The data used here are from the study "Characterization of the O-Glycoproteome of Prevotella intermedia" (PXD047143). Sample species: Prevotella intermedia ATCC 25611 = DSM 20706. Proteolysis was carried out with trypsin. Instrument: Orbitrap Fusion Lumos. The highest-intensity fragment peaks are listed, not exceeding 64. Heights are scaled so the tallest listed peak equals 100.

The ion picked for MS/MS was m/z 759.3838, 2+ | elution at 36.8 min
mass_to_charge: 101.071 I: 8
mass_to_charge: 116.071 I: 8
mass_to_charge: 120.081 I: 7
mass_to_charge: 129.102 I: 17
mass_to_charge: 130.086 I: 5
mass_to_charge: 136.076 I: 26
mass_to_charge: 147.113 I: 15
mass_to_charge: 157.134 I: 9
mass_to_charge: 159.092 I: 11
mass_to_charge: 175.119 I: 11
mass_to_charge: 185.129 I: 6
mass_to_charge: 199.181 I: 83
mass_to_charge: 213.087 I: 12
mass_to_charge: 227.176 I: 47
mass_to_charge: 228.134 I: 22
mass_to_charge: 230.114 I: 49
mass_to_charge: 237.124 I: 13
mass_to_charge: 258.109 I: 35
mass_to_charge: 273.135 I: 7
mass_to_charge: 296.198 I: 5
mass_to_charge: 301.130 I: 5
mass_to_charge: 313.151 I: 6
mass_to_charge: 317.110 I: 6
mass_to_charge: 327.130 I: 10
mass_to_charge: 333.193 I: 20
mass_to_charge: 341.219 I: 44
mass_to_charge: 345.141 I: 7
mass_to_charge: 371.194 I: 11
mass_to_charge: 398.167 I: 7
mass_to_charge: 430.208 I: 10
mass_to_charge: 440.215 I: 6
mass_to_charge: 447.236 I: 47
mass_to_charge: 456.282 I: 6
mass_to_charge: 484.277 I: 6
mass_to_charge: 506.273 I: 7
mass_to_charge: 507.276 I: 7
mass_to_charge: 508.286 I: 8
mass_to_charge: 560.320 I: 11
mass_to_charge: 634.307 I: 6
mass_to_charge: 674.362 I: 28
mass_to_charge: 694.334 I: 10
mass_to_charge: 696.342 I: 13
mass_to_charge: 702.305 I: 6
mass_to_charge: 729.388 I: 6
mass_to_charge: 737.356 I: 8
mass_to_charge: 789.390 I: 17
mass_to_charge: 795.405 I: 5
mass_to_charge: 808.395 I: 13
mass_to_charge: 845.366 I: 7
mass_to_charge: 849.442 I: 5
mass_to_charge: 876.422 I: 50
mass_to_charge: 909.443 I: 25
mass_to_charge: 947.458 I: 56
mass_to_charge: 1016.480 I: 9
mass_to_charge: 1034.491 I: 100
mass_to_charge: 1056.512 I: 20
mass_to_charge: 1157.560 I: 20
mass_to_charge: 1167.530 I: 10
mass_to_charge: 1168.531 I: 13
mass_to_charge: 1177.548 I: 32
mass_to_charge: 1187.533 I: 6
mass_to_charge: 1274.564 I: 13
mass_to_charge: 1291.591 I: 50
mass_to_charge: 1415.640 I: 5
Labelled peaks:
y(1) +K	147.113
y(2) +W	333.193
y(3) +N	447.236
y(4) +I	560.320
y(5) +N	674.362
y(6) +D	789.390
y(7) +S	876.422
y(8) +A	947.458
y(9) +S	1034.491
y(10) +E[Methyl]	1177.548
y(11) +N	1291.591
b(2) +IL	227.176
b(3) +N	341.219
b(4) +E[Methyl]	484.277
y(1)-H2O	129.102
y(1)-NH3	130.086
y(3)-NH3	430.208
y(9)-H2O	1016.480
y(11)-NH3	1274.564
y(12)-NH3++	694.334
a(2)	199.181
a(4)	456.282
int(LN)	228.134
int(NE[Methyl]-CO)	230.114
int(NE[Methyl])	258.109
int(NW-CO)	273.135
int(NW)	301.130
int(SDN)	317.110
int(NE[Methyl]S-H2O)	327.130
int(NE[Methyl]S)	345.141
int(LNE[Methyl])	371.194
immonium W	159.092
Interpretation: ILNE[Methyl]SASDNINWK, good, 90%
Mods: methylation on E4
Molecular formula: C66H104N18O23
Calculated monoisotopic mass: 1516.7522 Da
Error: +0.6 ppm
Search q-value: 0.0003
Precursor neutral mass: 1516.753 Da
Stretches of unproven order: none